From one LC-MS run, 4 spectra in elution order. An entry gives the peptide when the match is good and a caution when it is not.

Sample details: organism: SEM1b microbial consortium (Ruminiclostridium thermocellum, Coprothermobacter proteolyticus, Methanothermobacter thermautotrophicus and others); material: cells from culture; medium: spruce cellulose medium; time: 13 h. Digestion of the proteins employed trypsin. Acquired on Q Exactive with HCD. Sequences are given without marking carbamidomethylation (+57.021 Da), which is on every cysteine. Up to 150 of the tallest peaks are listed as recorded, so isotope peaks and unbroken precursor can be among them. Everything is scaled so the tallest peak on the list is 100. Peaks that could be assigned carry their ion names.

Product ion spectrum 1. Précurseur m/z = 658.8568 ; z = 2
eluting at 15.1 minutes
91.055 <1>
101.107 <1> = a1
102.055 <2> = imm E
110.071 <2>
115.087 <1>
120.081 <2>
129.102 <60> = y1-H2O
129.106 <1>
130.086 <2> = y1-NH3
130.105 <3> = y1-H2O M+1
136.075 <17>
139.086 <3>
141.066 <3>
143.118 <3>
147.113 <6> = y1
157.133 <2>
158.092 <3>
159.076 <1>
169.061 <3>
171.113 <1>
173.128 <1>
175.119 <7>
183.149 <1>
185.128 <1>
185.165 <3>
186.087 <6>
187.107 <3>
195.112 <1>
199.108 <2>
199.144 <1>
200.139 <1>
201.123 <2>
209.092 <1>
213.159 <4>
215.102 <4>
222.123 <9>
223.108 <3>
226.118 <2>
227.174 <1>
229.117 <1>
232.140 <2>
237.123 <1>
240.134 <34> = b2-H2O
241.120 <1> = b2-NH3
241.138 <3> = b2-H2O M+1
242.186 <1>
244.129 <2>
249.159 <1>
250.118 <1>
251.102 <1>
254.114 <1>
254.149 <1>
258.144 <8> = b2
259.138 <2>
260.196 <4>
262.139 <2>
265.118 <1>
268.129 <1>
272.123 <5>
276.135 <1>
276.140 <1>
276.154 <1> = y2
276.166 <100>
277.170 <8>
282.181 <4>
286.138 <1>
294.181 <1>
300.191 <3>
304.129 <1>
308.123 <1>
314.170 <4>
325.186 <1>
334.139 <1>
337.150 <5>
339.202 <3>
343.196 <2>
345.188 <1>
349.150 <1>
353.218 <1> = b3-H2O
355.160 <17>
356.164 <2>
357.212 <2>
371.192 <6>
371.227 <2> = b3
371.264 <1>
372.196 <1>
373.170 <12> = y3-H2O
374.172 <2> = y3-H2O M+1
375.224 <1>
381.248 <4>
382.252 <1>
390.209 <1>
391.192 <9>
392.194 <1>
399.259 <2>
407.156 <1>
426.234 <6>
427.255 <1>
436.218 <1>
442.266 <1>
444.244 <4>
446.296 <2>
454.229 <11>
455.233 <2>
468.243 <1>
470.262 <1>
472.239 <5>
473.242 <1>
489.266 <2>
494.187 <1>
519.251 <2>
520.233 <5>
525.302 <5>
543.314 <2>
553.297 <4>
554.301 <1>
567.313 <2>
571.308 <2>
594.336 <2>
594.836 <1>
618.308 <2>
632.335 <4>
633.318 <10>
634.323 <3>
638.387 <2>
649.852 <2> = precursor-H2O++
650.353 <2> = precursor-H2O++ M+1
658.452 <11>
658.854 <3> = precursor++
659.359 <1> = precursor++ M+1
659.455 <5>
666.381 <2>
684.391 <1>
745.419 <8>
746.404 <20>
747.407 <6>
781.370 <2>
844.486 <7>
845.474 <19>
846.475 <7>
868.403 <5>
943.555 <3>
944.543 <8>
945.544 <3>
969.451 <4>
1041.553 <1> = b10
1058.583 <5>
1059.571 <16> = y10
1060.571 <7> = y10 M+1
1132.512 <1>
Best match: KELGLGKAEDEK
Estimated confidence: 50%
Also possible: ALEKELLEDEK, 5%; anything else, 45%
The fragments do not clearly separate these candidates.

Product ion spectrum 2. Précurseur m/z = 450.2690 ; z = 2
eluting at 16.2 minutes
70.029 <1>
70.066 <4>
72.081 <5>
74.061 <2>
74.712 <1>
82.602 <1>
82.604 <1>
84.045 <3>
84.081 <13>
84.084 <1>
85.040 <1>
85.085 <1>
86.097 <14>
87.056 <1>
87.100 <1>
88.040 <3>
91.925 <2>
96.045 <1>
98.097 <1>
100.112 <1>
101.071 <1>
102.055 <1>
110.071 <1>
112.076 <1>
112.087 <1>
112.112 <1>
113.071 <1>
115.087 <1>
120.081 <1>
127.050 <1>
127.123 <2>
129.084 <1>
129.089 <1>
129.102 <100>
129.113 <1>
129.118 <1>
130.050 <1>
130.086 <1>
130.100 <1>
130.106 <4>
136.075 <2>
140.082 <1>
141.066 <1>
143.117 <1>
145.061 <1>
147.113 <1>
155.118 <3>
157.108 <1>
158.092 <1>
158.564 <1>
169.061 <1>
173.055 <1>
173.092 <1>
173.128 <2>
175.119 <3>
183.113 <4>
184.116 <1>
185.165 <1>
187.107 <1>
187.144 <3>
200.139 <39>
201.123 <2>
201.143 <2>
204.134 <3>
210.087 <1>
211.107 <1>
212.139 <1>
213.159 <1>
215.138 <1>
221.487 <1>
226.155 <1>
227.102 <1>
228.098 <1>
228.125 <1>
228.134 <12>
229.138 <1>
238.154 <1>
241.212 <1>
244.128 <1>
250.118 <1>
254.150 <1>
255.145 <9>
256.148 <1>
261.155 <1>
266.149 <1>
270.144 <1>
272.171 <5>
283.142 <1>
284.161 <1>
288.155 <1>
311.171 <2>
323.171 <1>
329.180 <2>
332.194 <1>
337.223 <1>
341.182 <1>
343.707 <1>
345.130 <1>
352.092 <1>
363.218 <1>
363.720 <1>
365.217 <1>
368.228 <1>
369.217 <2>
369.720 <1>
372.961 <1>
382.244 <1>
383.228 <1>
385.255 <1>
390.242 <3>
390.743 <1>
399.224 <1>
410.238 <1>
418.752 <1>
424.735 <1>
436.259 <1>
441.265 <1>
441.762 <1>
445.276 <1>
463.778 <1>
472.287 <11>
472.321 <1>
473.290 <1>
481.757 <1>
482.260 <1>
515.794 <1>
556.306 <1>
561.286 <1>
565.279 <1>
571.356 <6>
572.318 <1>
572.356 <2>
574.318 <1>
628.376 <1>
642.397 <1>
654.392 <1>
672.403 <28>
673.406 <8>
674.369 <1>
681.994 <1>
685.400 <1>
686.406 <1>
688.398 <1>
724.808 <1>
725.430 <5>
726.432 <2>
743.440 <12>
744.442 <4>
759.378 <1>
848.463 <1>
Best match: no peptide assigned

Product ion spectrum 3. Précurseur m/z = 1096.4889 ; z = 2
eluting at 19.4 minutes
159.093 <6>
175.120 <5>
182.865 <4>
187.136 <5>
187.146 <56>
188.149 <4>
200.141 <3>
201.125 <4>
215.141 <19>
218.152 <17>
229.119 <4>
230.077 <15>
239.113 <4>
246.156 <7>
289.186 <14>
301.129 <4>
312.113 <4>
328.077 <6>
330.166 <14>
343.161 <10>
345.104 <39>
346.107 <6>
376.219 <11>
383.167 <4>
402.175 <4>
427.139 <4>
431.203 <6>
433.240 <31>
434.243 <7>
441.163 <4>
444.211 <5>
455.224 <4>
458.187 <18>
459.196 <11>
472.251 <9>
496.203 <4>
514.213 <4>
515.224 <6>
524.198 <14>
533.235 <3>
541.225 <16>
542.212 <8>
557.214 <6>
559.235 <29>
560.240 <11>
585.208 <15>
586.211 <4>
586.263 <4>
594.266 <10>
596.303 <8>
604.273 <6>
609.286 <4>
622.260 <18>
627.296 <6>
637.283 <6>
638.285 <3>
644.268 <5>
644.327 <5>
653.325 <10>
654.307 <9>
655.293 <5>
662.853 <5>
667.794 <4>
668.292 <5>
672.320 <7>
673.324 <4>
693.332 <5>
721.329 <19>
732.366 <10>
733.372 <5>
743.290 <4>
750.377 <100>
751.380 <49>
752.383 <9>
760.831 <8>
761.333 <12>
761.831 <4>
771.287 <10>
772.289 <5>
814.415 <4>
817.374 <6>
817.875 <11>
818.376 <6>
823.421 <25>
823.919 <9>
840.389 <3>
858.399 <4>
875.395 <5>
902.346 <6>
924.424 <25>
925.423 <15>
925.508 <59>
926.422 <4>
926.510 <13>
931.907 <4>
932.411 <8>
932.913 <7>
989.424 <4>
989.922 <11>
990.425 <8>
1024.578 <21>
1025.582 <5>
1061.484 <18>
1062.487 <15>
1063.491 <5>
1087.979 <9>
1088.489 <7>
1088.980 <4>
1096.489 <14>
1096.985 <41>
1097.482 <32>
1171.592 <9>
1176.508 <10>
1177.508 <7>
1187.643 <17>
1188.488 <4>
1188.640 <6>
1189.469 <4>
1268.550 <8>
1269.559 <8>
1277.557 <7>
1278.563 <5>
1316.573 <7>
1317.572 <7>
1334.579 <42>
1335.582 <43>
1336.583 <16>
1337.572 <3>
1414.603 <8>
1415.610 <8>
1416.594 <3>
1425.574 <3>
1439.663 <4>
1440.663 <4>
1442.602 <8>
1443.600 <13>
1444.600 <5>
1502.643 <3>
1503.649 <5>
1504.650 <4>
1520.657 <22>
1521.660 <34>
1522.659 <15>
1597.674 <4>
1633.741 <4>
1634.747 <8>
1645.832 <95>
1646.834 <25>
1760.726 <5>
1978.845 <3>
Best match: not identified

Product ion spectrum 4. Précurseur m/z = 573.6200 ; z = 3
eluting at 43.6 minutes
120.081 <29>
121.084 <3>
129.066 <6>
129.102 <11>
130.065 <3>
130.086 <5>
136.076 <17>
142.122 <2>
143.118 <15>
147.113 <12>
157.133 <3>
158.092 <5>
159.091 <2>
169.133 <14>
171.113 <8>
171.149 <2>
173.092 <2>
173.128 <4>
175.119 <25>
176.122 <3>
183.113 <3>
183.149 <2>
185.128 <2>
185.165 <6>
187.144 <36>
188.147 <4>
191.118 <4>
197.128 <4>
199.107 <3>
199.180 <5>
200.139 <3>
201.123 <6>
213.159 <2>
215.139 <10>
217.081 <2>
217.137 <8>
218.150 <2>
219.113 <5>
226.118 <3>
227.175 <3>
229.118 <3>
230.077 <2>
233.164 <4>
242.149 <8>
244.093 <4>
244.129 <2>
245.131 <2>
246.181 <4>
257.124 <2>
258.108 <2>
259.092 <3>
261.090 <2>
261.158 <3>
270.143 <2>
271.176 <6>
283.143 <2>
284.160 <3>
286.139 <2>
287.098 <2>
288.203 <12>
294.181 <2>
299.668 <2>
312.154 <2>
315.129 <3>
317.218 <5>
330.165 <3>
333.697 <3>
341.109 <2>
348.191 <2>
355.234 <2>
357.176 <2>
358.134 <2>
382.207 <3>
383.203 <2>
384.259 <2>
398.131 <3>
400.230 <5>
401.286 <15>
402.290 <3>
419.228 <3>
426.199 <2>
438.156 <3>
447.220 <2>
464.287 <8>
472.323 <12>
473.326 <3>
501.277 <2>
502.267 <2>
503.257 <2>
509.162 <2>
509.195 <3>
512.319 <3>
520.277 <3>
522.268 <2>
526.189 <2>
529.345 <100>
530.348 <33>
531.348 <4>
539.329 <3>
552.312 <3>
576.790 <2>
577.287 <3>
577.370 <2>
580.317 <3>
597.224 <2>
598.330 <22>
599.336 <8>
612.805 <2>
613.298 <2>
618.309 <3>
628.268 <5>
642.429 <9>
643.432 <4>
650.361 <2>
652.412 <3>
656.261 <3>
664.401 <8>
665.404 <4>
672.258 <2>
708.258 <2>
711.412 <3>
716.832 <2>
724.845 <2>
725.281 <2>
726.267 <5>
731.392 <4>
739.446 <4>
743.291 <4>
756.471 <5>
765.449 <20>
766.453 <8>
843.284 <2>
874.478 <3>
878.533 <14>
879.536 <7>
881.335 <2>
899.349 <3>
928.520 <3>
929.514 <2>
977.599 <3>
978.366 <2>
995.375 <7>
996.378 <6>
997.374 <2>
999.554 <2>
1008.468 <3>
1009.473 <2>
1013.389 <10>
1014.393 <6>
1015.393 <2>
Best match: unknown
A peptide near this m/z would explain some peaks: GAEDNGQAVITSLFAVK (3+, m/z 573.97): 129.07 -> b2 | 147.11 -> y1 | 246.18 -> y2 | 258.11 -> b3 | 317.22 -> y3 | 464.29 -> y4 | 577.37 -> y5 | 664.40 -> y6 | 672.26 -> b7 | 743.29 -> b8 | 765.45 -> y7 | 878.53 -> y8 | 977.60 -> y9